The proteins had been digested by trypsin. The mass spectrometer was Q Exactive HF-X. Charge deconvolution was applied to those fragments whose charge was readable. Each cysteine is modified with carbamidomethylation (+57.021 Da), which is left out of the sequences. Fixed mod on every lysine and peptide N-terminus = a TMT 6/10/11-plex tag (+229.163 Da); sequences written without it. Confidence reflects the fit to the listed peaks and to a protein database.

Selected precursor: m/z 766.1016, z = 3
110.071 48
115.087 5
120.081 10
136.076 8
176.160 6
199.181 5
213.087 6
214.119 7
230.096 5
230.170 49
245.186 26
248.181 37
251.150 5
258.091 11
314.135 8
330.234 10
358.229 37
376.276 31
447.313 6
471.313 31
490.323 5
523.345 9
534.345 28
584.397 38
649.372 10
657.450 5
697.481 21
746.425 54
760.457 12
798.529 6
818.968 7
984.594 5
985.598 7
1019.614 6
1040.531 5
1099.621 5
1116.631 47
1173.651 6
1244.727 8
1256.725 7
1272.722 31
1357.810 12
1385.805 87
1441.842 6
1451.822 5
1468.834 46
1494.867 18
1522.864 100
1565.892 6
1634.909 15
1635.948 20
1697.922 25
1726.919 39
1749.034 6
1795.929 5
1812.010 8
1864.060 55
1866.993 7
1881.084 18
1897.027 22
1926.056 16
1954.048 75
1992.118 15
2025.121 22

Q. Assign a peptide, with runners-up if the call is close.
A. QLLLTADDRVNPCIGGVIL
Certainty: secure, 99%

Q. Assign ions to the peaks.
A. 230.170 tag ion; 1468.834 b11; 584.397 b3; 358.229 b1; 471.313 b2; 245.186 y2; 697.481 b4; 330.234 a1; 1565.892 b12; 798.529 b5; 1099.621 b8; 984.594 b7

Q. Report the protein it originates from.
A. Fructose-bisphosphate aldolase A (ALDOA, P04075), residues 61 to 79.

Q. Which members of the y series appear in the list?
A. y2.

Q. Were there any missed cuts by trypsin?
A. n = 1; after R9.

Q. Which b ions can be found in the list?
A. b1, b2, b3, b4, b5, b7, b8, b11 and b12.